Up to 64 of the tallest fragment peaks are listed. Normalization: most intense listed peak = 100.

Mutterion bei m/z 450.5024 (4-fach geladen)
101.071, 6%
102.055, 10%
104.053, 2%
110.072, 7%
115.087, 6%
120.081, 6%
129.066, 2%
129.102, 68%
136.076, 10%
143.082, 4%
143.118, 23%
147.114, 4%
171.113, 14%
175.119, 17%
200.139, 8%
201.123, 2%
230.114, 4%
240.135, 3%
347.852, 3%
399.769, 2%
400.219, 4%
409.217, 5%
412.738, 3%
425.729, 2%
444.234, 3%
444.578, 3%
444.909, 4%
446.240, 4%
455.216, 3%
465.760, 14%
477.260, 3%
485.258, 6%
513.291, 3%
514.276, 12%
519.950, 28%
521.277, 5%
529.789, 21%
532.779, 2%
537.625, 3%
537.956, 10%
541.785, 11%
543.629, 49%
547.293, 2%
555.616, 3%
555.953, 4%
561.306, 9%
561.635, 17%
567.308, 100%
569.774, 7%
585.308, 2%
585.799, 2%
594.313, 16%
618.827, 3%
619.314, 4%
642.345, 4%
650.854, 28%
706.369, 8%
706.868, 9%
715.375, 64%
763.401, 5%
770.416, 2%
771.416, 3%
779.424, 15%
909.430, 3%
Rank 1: VAAKELEQLNREKDR [confident]
Mods: none
Mass error: +6.0 ppm
Matched intensity: 66%
Backbone bonds with an ion: 10 of 14
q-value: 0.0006
Observed mass: 1797.980 Da
Assignments: 175.119 y1 | 409.217 y6(2+) | 465.760 y7(2+) | 529.789 y8(2+) | 594.313 y9(2+) | 650.854 y10(2+) | 715.375 y11(2+) | 779.424 y12(2+) | 519.950 y12(3+) | 543.629 y13(3+) | 567.308 y14(3+) | 171.113 b2 | 521.277 y8-17(2+) | 585.308 y9-18(2+) | 585.799 y9-17(2+) | 642.345 y10-17(2+) | 706.369 y11-18(2+) | 706.868 y11-17(2+) | 770.416 y12-18(2+) | 143.118 a2 | 446.240 prec-17(4+) | 115.087 int. AA-28 | 143.082 int. AA | 200.139 int. AK | 400.219 int. AAKE | 101.071 imm. Q | 102.055 imm. E

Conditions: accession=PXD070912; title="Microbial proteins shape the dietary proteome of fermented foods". Protein cleavage by trypsin. Mass spectrometer Orbitrap Exploris 480, fragmentation HCD.